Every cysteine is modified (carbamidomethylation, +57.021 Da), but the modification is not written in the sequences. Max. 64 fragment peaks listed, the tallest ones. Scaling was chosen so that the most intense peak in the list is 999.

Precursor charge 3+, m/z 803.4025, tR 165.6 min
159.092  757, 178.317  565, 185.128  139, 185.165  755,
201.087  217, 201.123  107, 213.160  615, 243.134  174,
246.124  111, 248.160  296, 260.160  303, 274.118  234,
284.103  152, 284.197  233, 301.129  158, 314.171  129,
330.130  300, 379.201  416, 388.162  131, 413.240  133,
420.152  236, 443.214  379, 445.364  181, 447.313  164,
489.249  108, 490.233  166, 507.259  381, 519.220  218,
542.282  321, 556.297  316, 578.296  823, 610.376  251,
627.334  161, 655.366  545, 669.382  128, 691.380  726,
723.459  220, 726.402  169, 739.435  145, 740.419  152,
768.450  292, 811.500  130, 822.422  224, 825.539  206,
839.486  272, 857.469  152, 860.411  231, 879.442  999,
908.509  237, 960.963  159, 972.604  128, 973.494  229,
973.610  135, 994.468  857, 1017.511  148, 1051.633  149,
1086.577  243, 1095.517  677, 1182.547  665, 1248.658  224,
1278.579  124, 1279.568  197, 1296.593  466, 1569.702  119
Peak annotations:
* 879.44 = y8
* 994.47 = y9
* 578.30 = y5
* 159.09 = immonium W
* 185.17 = a2
* 691.38 = y6
* 1095.52 = y10
* 1182.55 = y11
* 213.16 = b2
* 655.37 = b6
* 1296.59 = y12
* 379.20 = y3
* 507.26 = y4
* 443.21 = int. LAEE
* 542.28 = b5
* 330.13 = int. AEE
* 248.16 = y2
* 768.45 = b7
* 839.49 = b8
* 908.51 = b9-H2O
* 274.12 = int. SW
* 284.20 = b3
* 822.42 = y7
* 201.09 = int. AE
* 1279.57 = y12-NH3
* 243.13 = int. EI
* 490.23 = y4-NH3
* 301.13 = int. WN
* 185.13 = int. LA
* 413.24 = b4
* 388.16 = int. SWN
* 314.17 = int. LAE
* 1278.58 = y12-H2O
* 1569.70 = y14
* 246.12 = int. SW-CO
* 489.25 = y4-H2O
Best hit: VLAEEILASWNSTDGMLAQMTK (99%)
Chemical formula: C104H170N26O35S2; Monoisotopic mass: 2407.1763 Da; Error: +3.9 ppm; Matched intensity: 70%; Neutral mass: 2407.186 Da

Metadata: Sample details: organism: Homo sapiens; method: Orbitrap Fusion Lumos, trypsin digest, EThcD. Protein digestion was performed with trypsin. Fragment ions were generated by HCD.